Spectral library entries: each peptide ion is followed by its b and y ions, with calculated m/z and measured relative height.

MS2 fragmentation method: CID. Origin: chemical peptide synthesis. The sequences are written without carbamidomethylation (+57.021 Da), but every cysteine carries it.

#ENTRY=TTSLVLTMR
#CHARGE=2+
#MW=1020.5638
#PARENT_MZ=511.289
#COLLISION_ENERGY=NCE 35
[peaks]
    {175.12, 8} <y1>
    {203.10, 7} <b2>
    {306.16, 4} <y2>
    {366.73, 2} <y6 2+>
    {403.22, 4} <b4>
    {407.21, 10} <y3>
    {410.24, 5} <y7 2+>
    {460.77, 1} <y8 2+>
    {502.29, 100} <b5>
    {520.29, 19} <y4>
    {615.37, 4} <b6>
    {619.36, 13} <y5>
    {716.42, 2} <b7>
    {732.44, 3} <y6>
    {819.48, 21} <y7>
    {847.46, 3} <b8>

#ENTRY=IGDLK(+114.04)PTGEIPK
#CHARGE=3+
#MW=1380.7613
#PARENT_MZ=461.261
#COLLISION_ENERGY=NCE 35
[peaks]
    {171.11, 5} <b2>
    {243.65, 5} <y4 2+>
    {244.17, 4} <y2>
    {286.14, 8} <b3>
    {321.18, 25} <b5 2+>
    {357.25, 2} <y3>
    {369.71, 3} <b6 2+>
    {371.21, 100} <y7 2+>
    {399.22, 10} <b4>
    {420.23, 5} <b7 2+>
    {492.28, 8} <y8 2+>
    {513.27, 1} <b9 2+>
    {543.31, 10} <y5>
    {548.82, 6} <y9 2+>
    {569.81, 1} <b10 2+>
    {606.34, 13} <y10 2+>
    {634.85, 33} <y11 2+>
    {641.36, 46} <b5>
    {644.36, 6} <y6>
    {741.41, 33} <y7>

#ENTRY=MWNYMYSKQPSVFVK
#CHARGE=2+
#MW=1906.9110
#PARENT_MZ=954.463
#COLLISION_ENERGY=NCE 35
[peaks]
    {318.13, 17} <b2>
    {393.25, 21} <y3>
    {432.17, 16} <b3>
    {466.78, 2} <y8 2+>
    {492.32, 7} <y4>
    {510.30, 7} <y9 2+>
    {552.74, 2} <b8 2+>
    {579.35, 5} <y5>
    {591.83, 4} <y10 2+>
    {595.23, 19} <b4>
    {616.77, 4} <b9 2+>
    {657.35, 6} <y11 2+>
    {665.29, 4} <b10 2+>
    {676.40, 77} <y6>
    {708.81, 4} <b11 2+>
    {726.27, 25} <b5>
    {738.88, 10} <y12 2+>
    {758.34, 9} <b12 2+>
    {795.90, 42} <y13 2+>
    {804.46, 22} <y7>
    {831.88, 5} <b13 2+>
    {881.41, 21} <b14 2+>
    {889.34, 37} <b6>
    {932.56, 100} <y8>
    {976.37, 6} <b7>
    {1019.59, 63} <y9>
    {1104.46, 9} <b8>
    {1182.65, 53} <y10>
    {1232.52, 49} <b9>
    {1313.69, 30} <y11>
    {1329.58, 5} <b10>
    {1416.61, 2} <b11>
    {1476.76, 16} <y12>
    {1515.68, 22} <b12>
    {1590.80, 4} <y13>
    {1662.74, 10} <b13>
    {1761.81, 9} <b14>

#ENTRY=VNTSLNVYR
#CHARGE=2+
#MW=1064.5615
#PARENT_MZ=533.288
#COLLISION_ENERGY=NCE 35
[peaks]
    {175.12, 23} <y1>
    {214.12, 35} <b2>
    {315.17, 23} <b3>
    {338.18, 48} <y2>
    {402.20, 13} <b4>
    {426.73, 13} <y7 2+>
    {437.25, 13} <y3>
    {483.75, 13} <y8 2+>
    {515.28, 100} <b5>
    {551.29, 68} <y4>
    {629.33, 6} <b6>
    {664.38, 39} <y5>
    {728.39, 13} <b7>
    {751.41, 58} <y6>
    {852.46, 97} <y7>
    {891.46, 13} <b8>
    {966.50, 6} <y8>

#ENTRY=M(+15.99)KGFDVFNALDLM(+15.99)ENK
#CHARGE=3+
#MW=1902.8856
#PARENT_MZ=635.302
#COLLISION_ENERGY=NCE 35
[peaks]
    {240.62, 1} <b4 2+>
    {261.16, 10} <y2>
    {276.14, 2} <b2>
    {325.66, 3} <y5 2+>
    {333.16, 2} <b3>
    {347.67, 2} <b6 2+>
    {383.18, 4} <y6 2+>
    {390.20, 18} <y3>
    {421.20, 1} <b7 2+>
    {439.72, 21} <y7 2+>
    {475.24, 14} <y8 2+>
    {478.22, 28} <b8 2+>
    {480.23, 3} <b4>
    {513.74, 90} <b9 2+>
    {532.26, 5} <y9 2+>
    {537.23, 38} <y4>
    {570.28, 100} <b10 2+>
    {595.25, 7} <b5>
    {605.79, 8} <y10 2+>
    {627.79, 5} <b11 2+>
    {650.32, 28} <y5>
    {655.33, 3} <y11 2+>
    {684.34, 31} <b12 2+>
    {694.32, 5} <b6>
    {712.84, 6} <y12 2+>
    {757.85, 31} <b13 2+>
    {765.34, 100} <y6>
    {786.37, 7} <y13 2+>
    {814.88, 7} <y14 2+>
    {822.38, 33} <b14 2+>
    {841.39, 6} <b7>
    {878.43, 46} <y7>
    {879.40, 99} <b15 2+>
    {949.47, 17} <y8>
    {955.43, 26} <b8>
    {1026.47, 31} <b9>
    {1139.56, 4} <b10>
    {1254.58, 1} <b11>

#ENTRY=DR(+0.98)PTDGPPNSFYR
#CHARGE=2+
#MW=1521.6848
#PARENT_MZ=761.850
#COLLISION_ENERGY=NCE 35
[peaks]
    {273.12, 9} <b2>
    {338.18, 4} <y2>
    {471.22, 1} <b4>
    {485.25, 2} <y3>
    {572.28, 2} <y4>
    {586.25, 8} <b5>
    {625.79, 100} <y11 2+>
    {643.27, 4} <b6>
    {704.34, 3} <y12 2+>
    {740.32, 23} <b7>
    {783.38, 2} <y6>
    {880.43, 19} <y7>
    {937.45, 31} <y8>
    {951.42, 1} <b9>
    {1052.48, 7} <y9>
    {1153.53, 2} <y10>
    {1185.52, 2} <b11>
    {1250.58, 67} <y11>
    {1348.58, 2} <b12>

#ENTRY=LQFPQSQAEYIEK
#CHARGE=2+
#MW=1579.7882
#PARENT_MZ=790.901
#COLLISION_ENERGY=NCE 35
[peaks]
    {242.15, 11} <b2>
    {276.16, 3} <y2>
    {389.22, 21} <b3>
    {552.30, 7} <y4>
    {614.33, 2} <b5>
    {670.33, 100} <y11 2+>
    {681.35, 3} <y5>
    {701.36, 2} <b6>
    {734.36, 2} <y12 2+>
    {752.38, 7} <y6>
    {829.42, 2} <b7>
    {880.44, 4} <y7>
    {900.46, 2} <b8>
    {967.47, 9} <y8>
    {1029.50, 4} <b9>
    {1095.53, 3} <y9>
    {1192.56, 91} <b10>
    {1305.65, 4} <b11>
    {1339.65, 34} <y11>
    {1434.69, 2} <b12>

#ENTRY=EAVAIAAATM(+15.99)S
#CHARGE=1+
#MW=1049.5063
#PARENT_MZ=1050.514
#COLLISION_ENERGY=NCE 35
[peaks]
    {354.13, 2} <y3>
    {371.19, 1} <b4>
    {425.17, 1} <y4>
    {484.28, 1} <b5>
    {496.21, 13} <y5>
    {555.31, 8} <b6>
    {567.24, 21} <y6>
    {626.35, 30} <b7>
    {680.33, 9} <y7>
    {697.39, 53} <b8>
    {751.37, 7} <y8>
    {798.44, 46} <b9>
    {850.43, 3} <y9>
    {945.47, 100} <b10>